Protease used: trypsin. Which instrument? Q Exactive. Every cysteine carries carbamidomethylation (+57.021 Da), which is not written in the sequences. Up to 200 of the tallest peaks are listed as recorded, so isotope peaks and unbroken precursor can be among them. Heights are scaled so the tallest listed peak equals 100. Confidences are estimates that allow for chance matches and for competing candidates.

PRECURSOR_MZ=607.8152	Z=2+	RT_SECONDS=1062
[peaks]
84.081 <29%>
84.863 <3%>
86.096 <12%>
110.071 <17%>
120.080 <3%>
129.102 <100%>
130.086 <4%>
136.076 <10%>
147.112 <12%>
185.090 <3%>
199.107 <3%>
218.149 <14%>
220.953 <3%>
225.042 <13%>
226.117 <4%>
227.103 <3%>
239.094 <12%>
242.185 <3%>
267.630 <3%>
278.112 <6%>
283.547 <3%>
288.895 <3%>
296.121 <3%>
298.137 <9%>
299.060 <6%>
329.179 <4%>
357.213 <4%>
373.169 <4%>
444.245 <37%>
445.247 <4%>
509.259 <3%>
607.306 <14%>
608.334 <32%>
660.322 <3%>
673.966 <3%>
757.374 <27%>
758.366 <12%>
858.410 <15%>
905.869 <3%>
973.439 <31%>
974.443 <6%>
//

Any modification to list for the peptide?
None to report.

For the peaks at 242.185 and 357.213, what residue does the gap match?
The step is 115.028; aspartate (D) has residue mass 115.027 and matches it.

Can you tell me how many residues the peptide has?
Peptide length = 11 residues.

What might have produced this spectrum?
LKDTPSEPEAK (confident)

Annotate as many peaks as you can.
K-NH3 immonium = 84.08, L/I immonium = 86.10, y1-H2O = 129.10, y1-NH3 = 130.09, y1 = 147.11, y2 = 218.15, b2 = 242.19, PEA internal = 298.14, y3-H2O = 329.18, b3 = 357.21, y4 = 444.25, y4 isotope = 445.25, y6 = 660.32, y7 = 757.37, y8 = 858.41, y9 = 973.44, y9 isotope = 974.44

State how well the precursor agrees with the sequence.
Error -2.6 ppm vs. calculated m/z 607.8168.

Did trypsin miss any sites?
Cleavage did not occur after K2; the total is 1.